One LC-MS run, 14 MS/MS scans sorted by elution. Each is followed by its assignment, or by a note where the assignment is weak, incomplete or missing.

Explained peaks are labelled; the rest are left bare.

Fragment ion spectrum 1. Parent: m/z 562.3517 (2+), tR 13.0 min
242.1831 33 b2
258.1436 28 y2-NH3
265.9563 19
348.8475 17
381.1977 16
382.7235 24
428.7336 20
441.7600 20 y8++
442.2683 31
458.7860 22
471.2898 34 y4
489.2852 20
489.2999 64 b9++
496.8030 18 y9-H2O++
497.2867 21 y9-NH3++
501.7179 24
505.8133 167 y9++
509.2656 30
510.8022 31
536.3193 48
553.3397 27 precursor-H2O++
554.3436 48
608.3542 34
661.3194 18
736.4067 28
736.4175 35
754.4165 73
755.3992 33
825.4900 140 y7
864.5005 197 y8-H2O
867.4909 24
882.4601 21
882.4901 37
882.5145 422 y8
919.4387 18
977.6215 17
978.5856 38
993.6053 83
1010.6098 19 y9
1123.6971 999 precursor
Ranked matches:
#1 LKGPTRPVQK: 99%
Modified residues: none; Theoretical neutral mass: 1122.6873 Da; Mass error: +1.4 ppm; Matched intensity: 73%; Bonds covered: 5 of 9; Organism: Caulobacter vibrioides

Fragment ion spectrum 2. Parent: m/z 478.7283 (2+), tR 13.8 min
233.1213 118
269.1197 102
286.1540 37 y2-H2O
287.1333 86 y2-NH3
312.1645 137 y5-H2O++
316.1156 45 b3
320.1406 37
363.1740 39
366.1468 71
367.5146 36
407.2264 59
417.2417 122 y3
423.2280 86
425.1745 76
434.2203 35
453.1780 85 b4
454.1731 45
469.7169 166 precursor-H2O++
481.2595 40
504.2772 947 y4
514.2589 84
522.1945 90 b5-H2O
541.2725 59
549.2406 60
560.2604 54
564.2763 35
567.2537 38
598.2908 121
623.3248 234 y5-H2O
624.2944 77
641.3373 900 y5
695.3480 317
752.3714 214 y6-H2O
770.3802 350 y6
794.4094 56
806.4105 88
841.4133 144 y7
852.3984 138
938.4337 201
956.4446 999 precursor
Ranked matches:
#1 DAEHSLER: 99%
Modified residues: none; Theoretical neutral mass: 955.4359 Da; Mass error: +6.4 ppm; Matched intensity: 69%; Bonds covered: 5 of 7; Organism: Caulobacter vibrioides

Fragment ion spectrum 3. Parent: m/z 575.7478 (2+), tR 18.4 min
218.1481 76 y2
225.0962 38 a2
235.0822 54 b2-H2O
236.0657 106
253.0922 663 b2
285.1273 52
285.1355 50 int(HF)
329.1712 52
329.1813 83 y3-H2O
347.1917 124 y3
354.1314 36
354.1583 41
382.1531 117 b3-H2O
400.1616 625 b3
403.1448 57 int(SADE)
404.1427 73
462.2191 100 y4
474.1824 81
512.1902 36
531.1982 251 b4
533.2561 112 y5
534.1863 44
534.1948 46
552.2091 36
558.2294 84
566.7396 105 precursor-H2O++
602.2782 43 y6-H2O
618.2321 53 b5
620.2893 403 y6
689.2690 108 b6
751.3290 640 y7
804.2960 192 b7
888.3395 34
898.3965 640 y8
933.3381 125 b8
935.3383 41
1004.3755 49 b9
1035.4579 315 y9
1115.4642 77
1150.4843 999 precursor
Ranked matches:
#1 DHFMSADEAK: 99%
Modified residues: none; Theoretical neutral mass: 1149.4761 Da; Mass error: +4.3 ppm; Matched intensity: 88%; Bonds covered: 9 of 9; Organism: Caulobacter vibrioides

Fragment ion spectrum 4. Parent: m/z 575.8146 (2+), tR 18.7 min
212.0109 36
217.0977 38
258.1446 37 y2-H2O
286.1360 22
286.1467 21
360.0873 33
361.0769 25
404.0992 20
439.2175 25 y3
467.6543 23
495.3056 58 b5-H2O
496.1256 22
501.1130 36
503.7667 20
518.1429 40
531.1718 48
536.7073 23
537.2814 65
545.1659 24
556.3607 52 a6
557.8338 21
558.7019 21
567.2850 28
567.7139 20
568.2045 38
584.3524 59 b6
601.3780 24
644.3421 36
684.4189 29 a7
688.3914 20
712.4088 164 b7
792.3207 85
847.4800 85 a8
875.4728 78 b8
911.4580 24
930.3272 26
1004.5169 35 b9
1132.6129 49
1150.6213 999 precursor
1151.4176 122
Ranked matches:
#1 RLGVSAQYEK: 90%
Modified residues: none; Theoretical neutral mass: 1149.6142 Da; Mass error: +0.4 ppm; Matched intensity: 62%; Bonds covered: 4 of 9; Organism: Caulobacter vibrioides

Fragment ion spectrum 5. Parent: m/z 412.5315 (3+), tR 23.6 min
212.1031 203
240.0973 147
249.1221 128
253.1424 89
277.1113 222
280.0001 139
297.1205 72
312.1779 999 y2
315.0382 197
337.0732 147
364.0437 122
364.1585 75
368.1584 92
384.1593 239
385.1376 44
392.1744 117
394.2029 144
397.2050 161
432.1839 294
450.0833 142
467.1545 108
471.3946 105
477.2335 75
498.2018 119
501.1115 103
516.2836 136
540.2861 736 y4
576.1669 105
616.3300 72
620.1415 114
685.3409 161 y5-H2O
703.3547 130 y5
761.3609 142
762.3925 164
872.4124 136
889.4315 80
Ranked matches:
#1 AFEQGYLDHR: 90%
Modified residues: none; Theoretical neutral mass: 1234.5731 Da; Mass error: -0.3 ppm; Matched intensity: 32%; Bonds covered: 3 of 9; Organism: Caulobacter vibrioides

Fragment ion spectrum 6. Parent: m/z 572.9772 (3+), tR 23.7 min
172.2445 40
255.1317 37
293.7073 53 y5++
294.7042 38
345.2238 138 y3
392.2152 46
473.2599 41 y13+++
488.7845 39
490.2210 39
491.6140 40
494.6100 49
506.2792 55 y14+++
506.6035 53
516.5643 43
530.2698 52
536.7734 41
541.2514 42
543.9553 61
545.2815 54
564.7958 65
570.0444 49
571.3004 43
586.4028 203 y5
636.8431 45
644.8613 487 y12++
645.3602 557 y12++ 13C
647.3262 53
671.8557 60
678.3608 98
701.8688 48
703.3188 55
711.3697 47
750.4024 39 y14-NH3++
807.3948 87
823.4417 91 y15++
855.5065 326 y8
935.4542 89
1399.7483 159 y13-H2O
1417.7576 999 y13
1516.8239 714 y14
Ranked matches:
#1 AEVEGGYRPGDLKAVR: 90%
Modified residues: none; Theoretical neutral mass: 1715.8955 Da; Mass error: +8.3 ppm; Matched intensity: 73%; Bonds covered: 7 of 15; Organism: Caulobacter vibrioides

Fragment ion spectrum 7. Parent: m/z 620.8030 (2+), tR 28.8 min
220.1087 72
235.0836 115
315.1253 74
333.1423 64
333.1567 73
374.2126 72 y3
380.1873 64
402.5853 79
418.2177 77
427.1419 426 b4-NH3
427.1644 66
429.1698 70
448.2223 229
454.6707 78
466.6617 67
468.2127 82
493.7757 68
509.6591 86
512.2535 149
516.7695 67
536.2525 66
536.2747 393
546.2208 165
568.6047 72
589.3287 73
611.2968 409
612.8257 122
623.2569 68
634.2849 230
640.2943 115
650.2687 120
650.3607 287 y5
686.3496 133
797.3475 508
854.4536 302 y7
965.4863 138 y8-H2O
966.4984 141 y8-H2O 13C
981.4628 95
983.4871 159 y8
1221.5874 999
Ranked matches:
#1 QEEGFIYQAR: 90%
Modified residues: none; Theoretical neutral mass: 1239.5884 Da; Mass error: +2.5 ppm; Matched intensity: 23%; Bonds covered: 4 of 9; Organism: Caulobacter vibrioides

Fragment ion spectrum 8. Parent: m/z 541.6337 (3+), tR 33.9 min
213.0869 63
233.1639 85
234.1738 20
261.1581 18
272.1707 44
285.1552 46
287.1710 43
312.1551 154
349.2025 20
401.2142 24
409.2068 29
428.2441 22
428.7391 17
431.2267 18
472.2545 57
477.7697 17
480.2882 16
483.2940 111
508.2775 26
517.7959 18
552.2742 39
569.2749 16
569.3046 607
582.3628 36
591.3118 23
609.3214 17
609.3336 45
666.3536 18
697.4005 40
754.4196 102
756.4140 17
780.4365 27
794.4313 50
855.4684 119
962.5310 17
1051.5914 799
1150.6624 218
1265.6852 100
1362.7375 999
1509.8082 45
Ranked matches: none found

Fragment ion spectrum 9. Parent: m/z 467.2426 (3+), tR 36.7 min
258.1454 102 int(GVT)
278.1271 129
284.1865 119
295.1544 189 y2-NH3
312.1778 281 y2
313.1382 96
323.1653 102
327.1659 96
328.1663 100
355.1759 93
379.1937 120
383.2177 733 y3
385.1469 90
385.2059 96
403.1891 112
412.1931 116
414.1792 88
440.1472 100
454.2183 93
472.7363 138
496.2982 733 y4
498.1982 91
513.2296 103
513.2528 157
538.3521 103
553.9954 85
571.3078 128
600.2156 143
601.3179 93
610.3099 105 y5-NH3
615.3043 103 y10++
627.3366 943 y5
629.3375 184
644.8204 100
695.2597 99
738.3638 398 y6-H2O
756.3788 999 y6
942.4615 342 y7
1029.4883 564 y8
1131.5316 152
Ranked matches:
#1 LGVTSWEMIAHR: 99%
Modified residues: none; Theoretical neutral mass: 1398.7078 Da; Mass error: -1.3 ppm; Matched intensity: 64%; Bonds covered: 8 of 11; Organism: Caulobacter vibrioides

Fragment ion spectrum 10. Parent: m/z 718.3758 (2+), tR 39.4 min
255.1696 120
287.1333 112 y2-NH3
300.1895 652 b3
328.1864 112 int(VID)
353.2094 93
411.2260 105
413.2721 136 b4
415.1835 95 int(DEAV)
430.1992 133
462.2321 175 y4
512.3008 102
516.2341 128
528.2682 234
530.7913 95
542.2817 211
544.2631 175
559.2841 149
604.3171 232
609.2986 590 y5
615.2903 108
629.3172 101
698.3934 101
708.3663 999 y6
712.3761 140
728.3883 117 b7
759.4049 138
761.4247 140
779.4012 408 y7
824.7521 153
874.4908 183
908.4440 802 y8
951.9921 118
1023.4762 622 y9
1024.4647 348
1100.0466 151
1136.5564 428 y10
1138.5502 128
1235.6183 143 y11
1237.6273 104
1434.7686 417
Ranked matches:
#1 SLVIDEAVFASER: 99%
Modified residues: none; Theoretical neutral mass: 1434.7355 Da; Mass error: +1.1 ppm; Matched intensity: 57%; Bonds covered: 8 of 12; Organism: Caulobacter vibrioides

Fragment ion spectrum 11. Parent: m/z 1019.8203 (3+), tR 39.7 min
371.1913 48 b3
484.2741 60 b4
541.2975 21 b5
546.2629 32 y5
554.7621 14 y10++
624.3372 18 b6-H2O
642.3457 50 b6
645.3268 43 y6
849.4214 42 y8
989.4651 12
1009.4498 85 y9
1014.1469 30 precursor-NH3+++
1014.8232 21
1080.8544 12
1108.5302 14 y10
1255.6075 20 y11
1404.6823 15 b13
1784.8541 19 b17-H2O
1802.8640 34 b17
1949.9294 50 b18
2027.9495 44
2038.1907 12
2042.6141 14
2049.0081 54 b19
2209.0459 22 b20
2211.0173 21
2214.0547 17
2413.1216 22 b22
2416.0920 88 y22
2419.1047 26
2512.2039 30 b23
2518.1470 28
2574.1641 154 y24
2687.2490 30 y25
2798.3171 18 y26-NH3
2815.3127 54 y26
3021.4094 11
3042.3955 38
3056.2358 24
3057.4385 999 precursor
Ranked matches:
#1 IEQIGTPDQVHDAPETAFVC(cam)GFVGEANR: 90%
Modified residues: carbamidomethylation on C20; Theoretical neutral mass: 3056.4298 Da; Mass error: +3.0 ppm; Matched intensity: 88%; Bonds covered: 12 of 27; Organism: Caulobacter vibrioides

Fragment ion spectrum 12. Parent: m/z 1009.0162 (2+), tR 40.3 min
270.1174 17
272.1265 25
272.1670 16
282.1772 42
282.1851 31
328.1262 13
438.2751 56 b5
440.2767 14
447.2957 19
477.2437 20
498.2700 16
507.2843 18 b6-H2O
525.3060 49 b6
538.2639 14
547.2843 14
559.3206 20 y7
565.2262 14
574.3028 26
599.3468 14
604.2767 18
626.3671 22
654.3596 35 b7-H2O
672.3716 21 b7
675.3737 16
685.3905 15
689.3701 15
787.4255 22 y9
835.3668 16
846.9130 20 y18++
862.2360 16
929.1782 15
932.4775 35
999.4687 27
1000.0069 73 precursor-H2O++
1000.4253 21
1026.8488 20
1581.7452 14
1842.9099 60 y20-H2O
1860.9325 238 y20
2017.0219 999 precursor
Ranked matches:
#1 GVPAISFGSGEDLVEGGVAAGK: 90%
Modified residues: none; Theoretical neutral mass: 2016.0164 Da; Mass error: +0.7 ppm; Matched intensity: 75%; Bonds covered: 7 of 21; Organism: Caulobacter vibrioides

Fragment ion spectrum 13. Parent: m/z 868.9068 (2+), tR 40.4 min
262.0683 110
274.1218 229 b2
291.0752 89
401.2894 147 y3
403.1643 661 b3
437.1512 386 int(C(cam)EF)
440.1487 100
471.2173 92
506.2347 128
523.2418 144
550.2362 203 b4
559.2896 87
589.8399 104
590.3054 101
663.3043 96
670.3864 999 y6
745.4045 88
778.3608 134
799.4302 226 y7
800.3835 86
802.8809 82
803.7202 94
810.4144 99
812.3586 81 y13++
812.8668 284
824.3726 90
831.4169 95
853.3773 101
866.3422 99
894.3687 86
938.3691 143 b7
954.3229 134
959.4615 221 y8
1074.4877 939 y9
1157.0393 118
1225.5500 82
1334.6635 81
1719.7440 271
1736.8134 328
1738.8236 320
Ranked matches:
#1 IC(cam)EFLDC(cam)EPGDILR: 99%
Modified residues: carbamidomethylation on C2 and carbamidomethylation on C7; Theoretical neutral mass: 1735.7909 Da; Mass error: +4.7 ppm; Matched intensity: 53%; Bonds covered: 9 of 13; Organism: Caulobacter vibrioides

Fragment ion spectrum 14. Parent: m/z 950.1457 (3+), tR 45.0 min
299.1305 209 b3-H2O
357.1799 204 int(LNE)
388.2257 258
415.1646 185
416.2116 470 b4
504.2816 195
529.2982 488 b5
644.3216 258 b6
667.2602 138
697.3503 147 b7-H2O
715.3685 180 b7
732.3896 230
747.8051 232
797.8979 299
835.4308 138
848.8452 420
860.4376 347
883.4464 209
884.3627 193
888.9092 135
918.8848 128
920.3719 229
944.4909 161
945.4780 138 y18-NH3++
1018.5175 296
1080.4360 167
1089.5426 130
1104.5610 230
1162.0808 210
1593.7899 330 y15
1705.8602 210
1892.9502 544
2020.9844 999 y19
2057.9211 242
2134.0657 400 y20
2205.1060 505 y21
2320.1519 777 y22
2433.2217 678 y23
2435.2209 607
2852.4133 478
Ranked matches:
#1 TTNVLDALNEALGPHIFPDKGDGSNPR: 60%

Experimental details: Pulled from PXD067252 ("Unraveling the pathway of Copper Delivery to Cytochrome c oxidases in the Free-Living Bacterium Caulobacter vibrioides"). organism=Caulobacter vibrioides NA1000. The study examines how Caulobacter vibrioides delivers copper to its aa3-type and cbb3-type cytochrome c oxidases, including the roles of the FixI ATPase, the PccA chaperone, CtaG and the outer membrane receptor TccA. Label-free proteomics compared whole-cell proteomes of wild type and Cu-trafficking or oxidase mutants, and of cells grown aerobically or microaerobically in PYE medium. Sample details: strain: NA1000; material: whole cells. The digestion used trypsin. MS used: timsTOF Pro.